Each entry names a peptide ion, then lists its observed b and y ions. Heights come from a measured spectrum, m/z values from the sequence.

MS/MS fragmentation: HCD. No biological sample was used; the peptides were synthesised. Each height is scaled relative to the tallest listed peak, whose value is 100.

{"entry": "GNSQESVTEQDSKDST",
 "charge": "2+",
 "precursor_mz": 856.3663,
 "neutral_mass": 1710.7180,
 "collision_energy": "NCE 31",
 "msms": [[120.066, 3, "y1"], [172.072, 26, "b2"], [207.098, 10, "y2"], [259.104, 30, "b3"], [387.162, 19, "b4"], [450.219, 29, "y4"], [516.205, 25, "b5"], [537.251, 48, "y5"], [603.237, 9, "b6"], [652.278, 37, "y6"], [702.305, 13, "b7"], [753.321, 7, "b14²⁺"], [780.337, 24, "y7"], [803.353, 8, "b8"], [909.380, 34, "y8"], [1010.427, 100, "y9"], [1109.496, 27, "y10"], [1196.528, 67, "y11"], [1325.570, 32, "y12"]]}

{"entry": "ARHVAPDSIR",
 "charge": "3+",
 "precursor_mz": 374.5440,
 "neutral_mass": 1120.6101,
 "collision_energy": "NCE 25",
 "msms": [[175.119, 6, "y1"], [183.106, 6, "b3²⁺"], [228.146, 4, "b2"], [232.640, 36, "b4²⁺"], [268.159, 32, "b5²⁺"], [294.161, 70, "y5²⁺"], [329.680, 4, "y6²⁺"], [365.204, 65, "b3"], [375.235, 25, "y3"], [464.273, 22, "b4"], [490.262, 24, "y4"], [535.310, 33, "b5"], [587.315, 100, "y5"], [658.352, 10, "y6"]]}

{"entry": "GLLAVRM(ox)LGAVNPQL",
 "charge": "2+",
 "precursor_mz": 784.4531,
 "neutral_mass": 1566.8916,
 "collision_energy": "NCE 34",
 "msms": [[171.113, 5, "b2"], [260.160, 15, "y2"], [284.197, 8, "b3"], [355.234, 5, "b4"], [357.213, 100, "y3"], [454.302, 1, "b5"], [464.276, 2, "b9²⁺"], [471.256, 9, "y4"], [499.794, 3, "b10²⁺"], [610.404, 4, "b6"], [654.876, 1, "b13²⁺"], [757.439, 2, "b7"], [870.523, 3, "b8"], [927.544, 4, "b9"], [998.582, 11, "b10"], [1097.650, 14, "b11"], [1211.693, 27, "b12"]]}

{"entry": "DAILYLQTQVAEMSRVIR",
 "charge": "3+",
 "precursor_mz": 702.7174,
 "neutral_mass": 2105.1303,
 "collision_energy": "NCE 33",
 "msms": [[175.119, 11, "y1"], [187.071, 16, "b2"], [300.155, 37, "b3"], [413.239, 8, "b4"], [530.800, 1, "y9²⁺"], [576.303, 3, "b5"], [594.830, 3, "y10²⁺"], [645.353, 14, "y11²⁺"], [709.383, 35, "y12²⁺"], [761.445, 2, "y6"], [765.925, 60, "y13²⁺"], [847.456, 100, "y14²⁺"], [903.998, 78, "y15²⁺"], [960.540, 5, "y16²⁺"], [961.525, 5, "y8"]]}

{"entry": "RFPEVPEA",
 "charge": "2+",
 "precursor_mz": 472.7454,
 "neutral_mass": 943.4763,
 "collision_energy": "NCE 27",
 "msms": [[219.098, 2, "y2"], [304.177, 1, "b2"], [315.174, 2, "b5²⁺"], [316.150, 51, "y3"], [363.700, 5, "b6²⁺"], [530.272, 24, "b4"], [629.341, 100, "b5"], [855.436, 8, "b7"]]}

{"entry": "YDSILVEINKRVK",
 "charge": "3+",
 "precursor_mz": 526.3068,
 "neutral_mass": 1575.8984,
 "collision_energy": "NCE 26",
 "msms": [[147.113, 2, "y1"], [279.098, 28, "b2"], [366.130, 5, "b3"], [379.256, 1, "y6²⁺"], [443.777, 2, "y7²⁺"], [493.311, 11, "y8²⁺"], [549.853, 37, "y9²⁺"], [606.395, 13, "y10²⁺"], [649.911, 100, "y11²⁺"], [691.366, 1, "b6"], [707.425, 53, "y12²⁺"], [757.504, 1, "y6"], [886.547, 2, "y7"]]}

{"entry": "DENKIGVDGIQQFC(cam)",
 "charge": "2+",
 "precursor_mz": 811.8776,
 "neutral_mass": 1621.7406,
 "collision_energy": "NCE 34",
 "msms": [[179.048, 100, "y1"], [245.077, 16, "b2"], [326.117, 51, "y2"], [359.120, 9, "b3"], [454.175, 5, "y3"], [464.722, 2, "b9²⁺"], [487.215, 11, "b4"], [600.299, 21, "b5"], [649.323, 2, "b12²⁺"], [657.320, 7, "b6"], [756.389, 7, "b7"], [871.416, 5, "b8"], [928.437, 9, "b9"], [1041.521, 8, "b10"], [1169.580, 5, "b11"], [1297.638, 3, "b12"]]}

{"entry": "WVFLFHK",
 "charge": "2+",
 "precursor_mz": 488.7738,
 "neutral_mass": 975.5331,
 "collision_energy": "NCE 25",
 "msms": [[147.113, 4, "y1"], [284.172, 8, "y2"], [286.155, 30, "b2"], [346.200, 2, "y5²⁺"], [431.240, 8, "y3"], [433.223, 4, "b3"], [544.324, 10, "y4"], [546.307, 2, "b4"], [691.393, 100, "y5"], [790.461, 18, "y6"], [830.435, 2, "b6"]]}

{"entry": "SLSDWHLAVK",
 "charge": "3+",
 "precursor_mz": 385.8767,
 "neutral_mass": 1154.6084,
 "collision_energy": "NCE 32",
 "msms": [[147.113, 100, "y1"], [201.123, 39, "b2"], [246.181, 33, "y2"], [284.184, 13, "y5²⁺"], [317.218, 38, "y3"], [377.224, 29, "y6²⁺"], [430.302, 53, "y4"], [434.737, 18, "y7²⁺"], [478.253, 27, "y8²⁺"], [567.361, 56, "y5"], [753.441, 26, "y6"], [868.468, 6, "y7"], [955.500, 4, "y8"]]}

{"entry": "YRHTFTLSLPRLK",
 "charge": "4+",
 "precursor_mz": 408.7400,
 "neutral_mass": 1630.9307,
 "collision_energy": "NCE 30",
 "msms": [[147.113, 6, "y1"], [229.119, 6, "b3²⁺"], [257.179, 20, "y4²⁺"], [279.643, 9, "b4²⁺"], [320.172, 10, "b2"], [353.177, 7, "b5²⁺"], [357.237, 3, "y6²⁺"], [403.701, 23, "b6²⁺"], [413.779, 6, "y7²⁺"], [416.298, 8, "y3"], [457.231, 22, "b3"], [460.243, 12, "b7²⁺"], [464.303, 9, "y8²⁺"], [495.949, 3, "b12³⁺"], [503.759, 14, "b8²⁺"], [513.351, 100, "y4"], [558.278, 10, "b4"], [626.435, 8, "y5"], [705.347, 8, "b5"], [713.467, 36, "y6"], [806.394, 10, "b6"], [826.551, 6, "y7"]]}

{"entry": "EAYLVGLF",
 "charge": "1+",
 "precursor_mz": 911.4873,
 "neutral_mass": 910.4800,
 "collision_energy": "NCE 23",
 "msms": [[201.087, 1, "b2"], [279.170, 3, "y2"], [336.192, 3, "y3"], [364.150, 24, "b3"], [435.260, 28, "y4"], [477.234, 62, "b4"], [576.303, 89, "b5"], [633.324, 60, "b6"], [711.408, 7, "y6"], [746.408, 100, "b7"]]}

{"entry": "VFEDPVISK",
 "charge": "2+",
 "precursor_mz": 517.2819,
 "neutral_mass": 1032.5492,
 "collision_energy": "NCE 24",
 "msms": [[147.113, 2, "y1"], [234.145, 5, "y2"], [247.144, 38, "b2"], [347.229, 3, "y3"], [376.187, 5, "b3"], [467.748, 17, "y8²⁺"], [491.214, 4, "b4"], [543.350, 21, "y5"], [658.377, 19, "y6"], [687.335, 1, "b6"], [787.420, 100, "y7"], [800.419, 2, "b7"], [934.488, 31, "y8"]]}